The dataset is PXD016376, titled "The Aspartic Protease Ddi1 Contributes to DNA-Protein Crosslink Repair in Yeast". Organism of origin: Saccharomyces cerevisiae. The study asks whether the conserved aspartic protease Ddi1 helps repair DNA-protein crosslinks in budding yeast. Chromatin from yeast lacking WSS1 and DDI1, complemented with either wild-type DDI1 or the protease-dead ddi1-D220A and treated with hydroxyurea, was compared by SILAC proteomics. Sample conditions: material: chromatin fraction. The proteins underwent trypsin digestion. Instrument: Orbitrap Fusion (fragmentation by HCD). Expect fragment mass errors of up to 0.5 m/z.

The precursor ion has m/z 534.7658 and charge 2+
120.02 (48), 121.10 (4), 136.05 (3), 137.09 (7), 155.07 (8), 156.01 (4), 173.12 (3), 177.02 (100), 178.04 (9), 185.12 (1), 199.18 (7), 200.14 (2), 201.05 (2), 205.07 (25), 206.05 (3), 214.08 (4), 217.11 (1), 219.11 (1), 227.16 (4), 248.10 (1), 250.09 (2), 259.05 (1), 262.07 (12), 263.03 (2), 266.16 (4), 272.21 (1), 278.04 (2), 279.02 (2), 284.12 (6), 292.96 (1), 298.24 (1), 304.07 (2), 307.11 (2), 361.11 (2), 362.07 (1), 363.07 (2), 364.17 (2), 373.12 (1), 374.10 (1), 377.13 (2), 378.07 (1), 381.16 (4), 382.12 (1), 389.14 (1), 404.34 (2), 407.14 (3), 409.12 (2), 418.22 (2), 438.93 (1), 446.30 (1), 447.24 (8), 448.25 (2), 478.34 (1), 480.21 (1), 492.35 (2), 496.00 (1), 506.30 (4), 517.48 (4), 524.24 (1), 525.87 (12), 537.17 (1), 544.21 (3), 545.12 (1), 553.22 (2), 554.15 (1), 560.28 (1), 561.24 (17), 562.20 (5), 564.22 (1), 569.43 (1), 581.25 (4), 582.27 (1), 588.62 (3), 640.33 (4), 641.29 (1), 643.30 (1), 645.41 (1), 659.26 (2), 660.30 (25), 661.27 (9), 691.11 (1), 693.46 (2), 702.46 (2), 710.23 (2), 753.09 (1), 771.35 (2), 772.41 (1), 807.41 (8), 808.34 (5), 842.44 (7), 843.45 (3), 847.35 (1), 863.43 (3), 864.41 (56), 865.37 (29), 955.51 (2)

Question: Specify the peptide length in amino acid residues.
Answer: 9 residues.

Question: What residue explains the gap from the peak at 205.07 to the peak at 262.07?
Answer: The separation is 57.00, consistent with glycine (G) at residue mass 57.02.

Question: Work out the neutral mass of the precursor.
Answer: 1067.517 Da. Working: subtract the proton mass 1.00728 from the m/z, then multiply by 2.

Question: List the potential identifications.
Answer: GFGFVNYEK(+8) (confident)

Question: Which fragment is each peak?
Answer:
ion	m/z
immonium F	120.02
immonium Y	136.05
y1-H2O	137.09
y1	155.07
a2	177.02
b2	205.07
b3	262.07
y2-H2O	266.16
y2	284.12
a4	381.16
y3	447.24
y3+i	448.25
y8^2	506.30
p-H2O^2	525.87
y4-NH3	544.21
y4-NH3+i	545.12
y4	561.24
y4+i	562.20
y5	660.30
y5+i	661.27
y6	807.41
y6+i	808.34
y7	864.41
y7+i	865.37

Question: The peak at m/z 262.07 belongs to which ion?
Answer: For m/z 262.07, the assignment is b3: the first 3 residues (GFG), charge 1+.